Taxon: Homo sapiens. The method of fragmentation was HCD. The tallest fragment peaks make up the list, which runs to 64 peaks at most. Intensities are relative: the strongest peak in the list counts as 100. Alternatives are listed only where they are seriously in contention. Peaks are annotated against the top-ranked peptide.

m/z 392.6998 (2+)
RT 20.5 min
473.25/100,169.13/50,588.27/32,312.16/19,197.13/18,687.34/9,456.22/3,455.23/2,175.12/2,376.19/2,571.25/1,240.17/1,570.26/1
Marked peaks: 175.12 = y1, 376.19 = y3, 473.25 = y4, 588.27 = y5, 687.34 = y6, 197.13 = b2, 312.16 = b3, 455.23 = y4-H2O, 456.22 = y4-NH3, 570.26 = y5-H2O, 571.25 = y5-NH3, 169.13 = a2
Ranking: {"PVDPSNR": "99%"}
Mods: none
Molecular formula: C32H53N11O12
Calculated mass: 783.3875 Da
Intensity explained: 99%
Bond coverage: 5 of 6
Species: Homo sapiens
Precursor neutral mass: 783.385 Da
Residues the ladder does not order: S5-N6